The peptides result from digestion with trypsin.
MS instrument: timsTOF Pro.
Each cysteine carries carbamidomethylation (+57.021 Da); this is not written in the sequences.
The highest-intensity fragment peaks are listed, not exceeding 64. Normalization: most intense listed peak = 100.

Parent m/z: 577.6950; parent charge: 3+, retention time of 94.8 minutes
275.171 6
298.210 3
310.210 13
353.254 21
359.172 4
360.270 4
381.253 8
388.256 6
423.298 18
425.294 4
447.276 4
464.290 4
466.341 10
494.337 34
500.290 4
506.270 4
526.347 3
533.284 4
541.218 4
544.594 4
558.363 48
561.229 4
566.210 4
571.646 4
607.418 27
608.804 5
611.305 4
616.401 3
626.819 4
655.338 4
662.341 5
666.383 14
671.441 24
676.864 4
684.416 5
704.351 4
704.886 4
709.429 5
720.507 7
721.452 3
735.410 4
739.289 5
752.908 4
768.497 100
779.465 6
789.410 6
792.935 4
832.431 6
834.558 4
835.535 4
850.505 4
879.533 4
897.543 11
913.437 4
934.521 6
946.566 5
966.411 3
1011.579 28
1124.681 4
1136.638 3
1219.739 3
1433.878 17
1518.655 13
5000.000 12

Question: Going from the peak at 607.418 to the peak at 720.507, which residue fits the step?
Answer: The gap amounts to 113.089; the matching residue is leucine or isoleucine (L/I) at residue mass 113.084.

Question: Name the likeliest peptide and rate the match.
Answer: IALPVILNEPLGLLQK
Probability: 99%
Could also be: none found

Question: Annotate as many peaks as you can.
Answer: 275.17 [y2], 388.26 [y3], 558.36 [y5], 671.44 [y6], 768.50 [y7], 897.54 [y8], 1011.58 [y9], 1124.68 [y10], 1433.88 [y13], 298.21 [b3], 494.34 [b5], 607.42 [b6], 720.51 [b7], 834.56 [b8], 879.53 [y8-H2O], 1219.74 [y11-H2O], 946.57 [b9-NH3], 466.34 [a5], 310.21 [internal LPV], 381.25 [internal ALPV], 423.30 [internal LPVI], 666.38 [internal PVILNE]

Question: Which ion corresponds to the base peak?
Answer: m/z: 768.497 | Ion: y7 | Description: the last 7 residues (PLGLLQK), charge 1+

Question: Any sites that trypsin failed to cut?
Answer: No.